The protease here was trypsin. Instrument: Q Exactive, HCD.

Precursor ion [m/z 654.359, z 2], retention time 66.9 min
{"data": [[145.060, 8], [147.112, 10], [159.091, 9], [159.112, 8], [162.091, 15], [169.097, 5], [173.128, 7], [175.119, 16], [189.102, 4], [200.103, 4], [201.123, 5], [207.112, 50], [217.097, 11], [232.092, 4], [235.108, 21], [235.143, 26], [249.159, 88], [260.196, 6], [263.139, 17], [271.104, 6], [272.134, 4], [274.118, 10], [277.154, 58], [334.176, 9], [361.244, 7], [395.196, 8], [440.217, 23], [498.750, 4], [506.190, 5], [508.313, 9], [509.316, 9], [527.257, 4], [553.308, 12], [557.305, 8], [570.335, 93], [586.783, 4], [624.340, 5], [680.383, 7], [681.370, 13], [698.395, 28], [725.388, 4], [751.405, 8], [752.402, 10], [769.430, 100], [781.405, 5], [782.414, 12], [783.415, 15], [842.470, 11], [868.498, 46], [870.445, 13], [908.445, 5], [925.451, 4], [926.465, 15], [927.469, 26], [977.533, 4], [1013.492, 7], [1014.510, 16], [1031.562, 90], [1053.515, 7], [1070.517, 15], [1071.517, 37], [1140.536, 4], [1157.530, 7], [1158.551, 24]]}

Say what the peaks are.
175.119: y1, 570.335: y5, 698.395: y6, 769.430: y7, 868.498: y8, 1031.562: y9, 277.154: b2, 440.217: b3, 272.134: y2-NH3, 553.308: y5-NH3, 681.370: y6-NH3, 752.402: y7-NH3, 249.159: a2, 169.097: internal-PA, 200.103: internal-AQ, 235.143: internal-YV-CO, 263.139: internal-YV, 334.176: internal-YVA

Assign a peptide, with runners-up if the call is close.
YIYVAQPALNR
Confidence: 99%